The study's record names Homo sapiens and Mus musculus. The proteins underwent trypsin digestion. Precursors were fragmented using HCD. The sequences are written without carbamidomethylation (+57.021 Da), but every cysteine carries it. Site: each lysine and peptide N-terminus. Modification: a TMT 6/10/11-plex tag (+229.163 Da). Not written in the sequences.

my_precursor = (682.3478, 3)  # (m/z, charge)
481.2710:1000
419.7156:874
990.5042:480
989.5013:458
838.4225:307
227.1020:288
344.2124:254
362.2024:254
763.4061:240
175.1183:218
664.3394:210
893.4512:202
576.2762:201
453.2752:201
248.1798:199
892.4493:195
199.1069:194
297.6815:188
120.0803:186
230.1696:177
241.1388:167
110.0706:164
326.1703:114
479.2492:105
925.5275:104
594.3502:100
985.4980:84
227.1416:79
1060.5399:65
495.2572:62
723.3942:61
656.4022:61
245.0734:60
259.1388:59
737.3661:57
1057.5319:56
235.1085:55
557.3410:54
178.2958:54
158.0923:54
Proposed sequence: NHIEDFAPEVAW[+31.9898]VTR (probable, 85%)
Precursor mass error: -0.1 ppm; Bond coverage: 11 of 14; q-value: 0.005
Fragment ions:
481.2710 b2
419.7156 b5++
990.5042 y8 isotope
989.5013 y8
838.4225 b5
227.1020 int. PE
344.2124 b1
362.2024 b4++
763.4061 y6
175.1183 y1
664.3394 y5
893.4512 y7 isotope
576.2762 y4-NH3
453.2752 a2
892.4493 y7
199.1069 int. PE-CO
297.6815 b3++
120.0803 F immonium
230.1696 tag ion
241.1388 b2++
110.0706 H immonium
326.1703 int. PEV
594.3502 b3
985.4980 b6
1060.5399 y9
495.2572 y8++
723.3942 b4
259.1388 y2-NH3
158.0923 y1-NH3